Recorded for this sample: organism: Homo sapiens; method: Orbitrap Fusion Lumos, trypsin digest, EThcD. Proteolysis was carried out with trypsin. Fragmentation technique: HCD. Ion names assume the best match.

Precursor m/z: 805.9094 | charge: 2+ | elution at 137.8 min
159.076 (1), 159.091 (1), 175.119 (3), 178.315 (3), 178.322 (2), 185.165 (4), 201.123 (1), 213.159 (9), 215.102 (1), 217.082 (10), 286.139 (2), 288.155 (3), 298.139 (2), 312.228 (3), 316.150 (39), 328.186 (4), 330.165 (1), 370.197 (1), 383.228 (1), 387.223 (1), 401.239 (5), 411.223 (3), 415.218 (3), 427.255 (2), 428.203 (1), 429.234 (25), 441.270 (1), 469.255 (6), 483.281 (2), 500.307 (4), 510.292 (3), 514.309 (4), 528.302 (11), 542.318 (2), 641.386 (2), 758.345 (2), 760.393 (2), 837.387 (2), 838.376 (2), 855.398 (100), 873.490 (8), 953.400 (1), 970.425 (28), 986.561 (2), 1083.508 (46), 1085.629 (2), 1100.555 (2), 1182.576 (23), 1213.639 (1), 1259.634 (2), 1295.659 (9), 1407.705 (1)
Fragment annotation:
175.119  y1
469.255  y3
758.345  y6
855.398  y7
428.203  y7^2+
970.425  y8
1083.508  y9
1182.576  y10
1295.659  y11
217.082  b2
316.150  b3
429.234  b4
528.302  b5
641.386  b6
837.387  y7-18
838.376  y7-17
953.400  y8-17
298.139  b3-18
411.223  b4-18
510.292  b5-18
288.155  a3
401.239  a4
500.307  a5
185.165  int(VL-28)
213.159  int(VL)
215.102  int(DV)
312.228  int(VLV)
328.186  int(DVL)
427.255  int(DVLV)
441.270  int(LVLD)
Sequence: TDVLVLDPSSDFFR
Confidence in the match: 0.99
PTMs: none | Elemental formula: C73H111N17O24 | Calculated monoisotopic mass: 1609.7988 Da | Bond coverage: 9 of 13 | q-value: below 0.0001 | Residues the ladder does not order: T1-D2, S9-D11